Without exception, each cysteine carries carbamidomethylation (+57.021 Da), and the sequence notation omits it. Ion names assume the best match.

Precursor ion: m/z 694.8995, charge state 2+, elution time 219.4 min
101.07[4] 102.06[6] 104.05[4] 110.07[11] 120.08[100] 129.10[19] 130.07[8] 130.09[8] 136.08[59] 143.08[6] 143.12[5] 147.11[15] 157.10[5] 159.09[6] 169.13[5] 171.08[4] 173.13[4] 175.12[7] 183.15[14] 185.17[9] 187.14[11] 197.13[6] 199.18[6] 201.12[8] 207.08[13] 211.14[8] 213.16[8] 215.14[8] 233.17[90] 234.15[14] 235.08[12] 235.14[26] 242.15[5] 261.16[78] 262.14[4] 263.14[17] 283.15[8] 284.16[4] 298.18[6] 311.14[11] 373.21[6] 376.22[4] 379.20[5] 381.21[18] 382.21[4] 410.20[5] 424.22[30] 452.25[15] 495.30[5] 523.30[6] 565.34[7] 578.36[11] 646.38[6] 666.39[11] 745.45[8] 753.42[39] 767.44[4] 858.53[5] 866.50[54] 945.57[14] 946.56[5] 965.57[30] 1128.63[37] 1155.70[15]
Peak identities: 120.08 imm. F; 233.17 a2; 261.16 b2; 136.08 imm. Y; 866.50 y8; 753.42 y7; 1128.63 y10; 424.22 b3; 965.57 y9; 235.14 internal YV-CO; 129.10 y1-H2O; 381.21 y3; 263.14 internal YV; 147.11 y1; 452.25 y4; 234.15 y2; 666.39 y6; 187.14 internal TL-CO; 311.14 internal FY; 185.17 internal VL-CO; 130.09 y1-NH3; 283.15 internal FY-CO; 201.12 internal LS; 213.16 internal VL; 215.14 internal TL; 565.34 y5; 373.21 internal STLA; 523.30 b4; 197.13 internal TL-H2O; 495.30 a4; 376.22 internal YVL; 173.13 internal LS-CO
Likeliest peptide: LFYVLSTLAFSK (confidence 0.99)
Modifications: none
Chemical formula: C69H105N13O17
Calculated monoisotopic mass: 1387.7751 Da
Error: +6.7 ppm
Matched intensity: 77%
Protein's organism: Homo sapiens

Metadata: Organism: Homo sapiens. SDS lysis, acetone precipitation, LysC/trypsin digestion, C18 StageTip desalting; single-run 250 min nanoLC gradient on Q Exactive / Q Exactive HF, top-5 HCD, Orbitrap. Sample details: material: cell line; clinical group: cervical cancer; strain: ME180C13. Protein digestion was performed with trypsin. Precursor fragmentation: HCD.